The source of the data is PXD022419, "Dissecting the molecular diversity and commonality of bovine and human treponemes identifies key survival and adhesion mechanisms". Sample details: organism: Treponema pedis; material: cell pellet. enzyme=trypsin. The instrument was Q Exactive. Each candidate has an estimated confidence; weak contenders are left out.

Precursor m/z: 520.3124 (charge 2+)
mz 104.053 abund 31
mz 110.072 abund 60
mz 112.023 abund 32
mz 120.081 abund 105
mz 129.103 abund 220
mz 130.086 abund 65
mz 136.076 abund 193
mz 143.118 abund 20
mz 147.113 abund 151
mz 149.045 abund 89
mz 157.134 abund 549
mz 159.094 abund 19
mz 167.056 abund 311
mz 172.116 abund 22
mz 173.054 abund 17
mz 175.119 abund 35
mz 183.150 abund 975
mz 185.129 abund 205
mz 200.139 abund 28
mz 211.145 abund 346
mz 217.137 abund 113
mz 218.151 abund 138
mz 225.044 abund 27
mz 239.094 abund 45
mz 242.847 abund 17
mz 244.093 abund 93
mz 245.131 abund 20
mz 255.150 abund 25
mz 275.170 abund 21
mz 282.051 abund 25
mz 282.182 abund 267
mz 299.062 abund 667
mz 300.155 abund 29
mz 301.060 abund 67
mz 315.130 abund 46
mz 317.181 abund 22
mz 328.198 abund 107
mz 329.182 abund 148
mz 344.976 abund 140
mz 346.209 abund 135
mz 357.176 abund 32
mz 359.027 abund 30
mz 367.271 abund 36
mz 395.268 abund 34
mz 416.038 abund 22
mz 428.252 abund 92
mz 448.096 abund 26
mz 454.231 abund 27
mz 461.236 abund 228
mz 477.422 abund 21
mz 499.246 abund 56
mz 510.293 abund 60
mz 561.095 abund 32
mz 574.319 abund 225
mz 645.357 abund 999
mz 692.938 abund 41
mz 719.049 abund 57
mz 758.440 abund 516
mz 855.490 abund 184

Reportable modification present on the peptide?
Nope.

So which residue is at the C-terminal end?
K, lysine.

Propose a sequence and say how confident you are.
ALPLAIDQAK
Confidence: almost certain
Also possible: none

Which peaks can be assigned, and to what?
645.357 y6, 183.150 int(LP-CO), 157.134 a2, 758.440 y7, 211.145 int(LP), 282.182 b3, 461.236 y4, 574.319 y5, 129.103 y1-H2O, 185.129 b2, 855.490 y8, 147.113 y1, 329.182 y3-NH3, 218.151 y2, 346.209 y3, 328.198 y3-H2O, 244.093 int(DQ), 428.252 y8++, 130.086 y1-NH3, 510.293 int(PLAID), 315.130 int(DQA), 367.271 a4, 395.268 b4, 357.176 int(IDQ), 300.155 int(AID), 200.139 y2-H2O

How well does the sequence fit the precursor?
m/z (calc) = 520.3109; error = +2.8 ppm.